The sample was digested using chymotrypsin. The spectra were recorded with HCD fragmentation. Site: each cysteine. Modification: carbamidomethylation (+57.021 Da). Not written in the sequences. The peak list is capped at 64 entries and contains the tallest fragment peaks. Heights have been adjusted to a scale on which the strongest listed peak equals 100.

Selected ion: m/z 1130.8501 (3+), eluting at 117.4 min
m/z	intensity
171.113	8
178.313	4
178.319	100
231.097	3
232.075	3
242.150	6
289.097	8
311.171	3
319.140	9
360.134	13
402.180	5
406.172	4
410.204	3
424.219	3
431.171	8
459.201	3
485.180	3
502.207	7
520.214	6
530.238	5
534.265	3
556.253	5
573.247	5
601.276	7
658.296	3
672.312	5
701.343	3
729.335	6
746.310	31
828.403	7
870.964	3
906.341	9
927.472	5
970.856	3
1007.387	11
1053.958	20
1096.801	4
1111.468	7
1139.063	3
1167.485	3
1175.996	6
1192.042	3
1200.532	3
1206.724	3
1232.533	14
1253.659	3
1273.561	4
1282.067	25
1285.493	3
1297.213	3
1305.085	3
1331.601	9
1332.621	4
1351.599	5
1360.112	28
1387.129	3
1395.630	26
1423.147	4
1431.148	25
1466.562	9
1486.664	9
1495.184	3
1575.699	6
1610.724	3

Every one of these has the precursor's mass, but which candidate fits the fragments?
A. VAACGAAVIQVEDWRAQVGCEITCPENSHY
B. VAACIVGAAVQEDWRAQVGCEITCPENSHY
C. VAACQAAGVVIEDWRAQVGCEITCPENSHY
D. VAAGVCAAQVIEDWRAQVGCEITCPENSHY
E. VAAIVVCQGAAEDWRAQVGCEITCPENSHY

Candidate C, VAACQAAGVVIEDWRAQVGCEITCPENSHY. Count the b and y ions that match: 20 for A, 15 for B, 27 for C, 17 for D and 13 for E.

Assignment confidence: 0.99
Fragment annotation: [(319.140, "y2"), (406.172, "y3"), (520.214, "y4"), (746.310, "y6"), (906.341, "y7"), (1007.387, "y8"), (1466.562, "y12"), (1053.958, "y17^2"), (1111.468, "y18^2"), (1175.996, "y19^2"), (1232.533, "y20^2"), (1282.067, "y21^2"), (1331.601, "y22^2"), (1360.112, "y23^2"), (1395.630, "y24^2"), (1431.148, "y25^2"), (1495.184, "y26^2"), (1610.724, "y28^2"), (171.113, "b2"), (242.150, "b3"), (402.180, "b4"), (530.238, "b5"), (601.276, "b6"), (672.312, "b7"), (729.335, "b8"), (828.403, "b9"), (927.472, "b10"), (502.207, "y4-H2O"), (1167.485, "y19-NH3^2"), (1273.561, "y21-NH3^2"), (1351.599, "y23-NH3^2"), (1387.129, "y24-NH3^2"), (1486.664, "y26-NH3^2"), (701.343, "a8"), (232.075, "int. AC"), (289.097, "int. CQ"), (360.134, "int. ACQ"), (431.171, "int. AACQ")]